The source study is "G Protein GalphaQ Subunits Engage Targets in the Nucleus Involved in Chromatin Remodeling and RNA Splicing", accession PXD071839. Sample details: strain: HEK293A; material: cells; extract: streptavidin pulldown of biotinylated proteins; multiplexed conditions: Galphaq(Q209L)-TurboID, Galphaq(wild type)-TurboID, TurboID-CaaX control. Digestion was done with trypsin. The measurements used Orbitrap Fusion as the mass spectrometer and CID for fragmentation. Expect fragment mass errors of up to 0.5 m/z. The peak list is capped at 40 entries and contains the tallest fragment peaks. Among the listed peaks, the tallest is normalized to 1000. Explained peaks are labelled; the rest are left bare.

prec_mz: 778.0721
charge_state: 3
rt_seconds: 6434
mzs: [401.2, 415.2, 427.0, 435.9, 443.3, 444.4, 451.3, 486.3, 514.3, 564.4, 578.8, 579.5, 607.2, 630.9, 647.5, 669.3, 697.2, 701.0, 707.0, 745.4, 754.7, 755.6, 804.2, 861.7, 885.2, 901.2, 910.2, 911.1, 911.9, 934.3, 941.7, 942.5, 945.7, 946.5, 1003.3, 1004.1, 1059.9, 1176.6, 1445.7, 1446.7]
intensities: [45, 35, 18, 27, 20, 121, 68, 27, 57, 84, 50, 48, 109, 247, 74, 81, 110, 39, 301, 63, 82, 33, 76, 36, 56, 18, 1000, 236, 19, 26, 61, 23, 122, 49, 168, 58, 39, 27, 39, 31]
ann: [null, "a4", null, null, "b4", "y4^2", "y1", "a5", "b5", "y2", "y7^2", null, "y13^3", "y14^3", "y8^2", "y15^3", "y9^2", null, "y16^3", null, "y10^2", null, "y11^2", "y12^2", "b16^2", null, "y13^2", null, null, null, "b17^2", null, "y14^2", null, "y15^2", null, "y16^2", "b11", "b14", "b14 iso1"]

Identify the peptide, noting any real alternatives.
- VDIDAPDVDVHGPDWHLK[TMTpro] [very strong]

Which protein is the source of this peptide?
Neuroblast differentiation-associated protein AHNAK (AHNAK, Q09666), residues 731 to 748.

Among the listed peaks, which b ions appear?
b4, b5, b11, b14, b16 and b17.

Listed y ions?
y1, y2, y4, y7, y8, y9, y10, y11, y12, y13, y14, y15 and y16.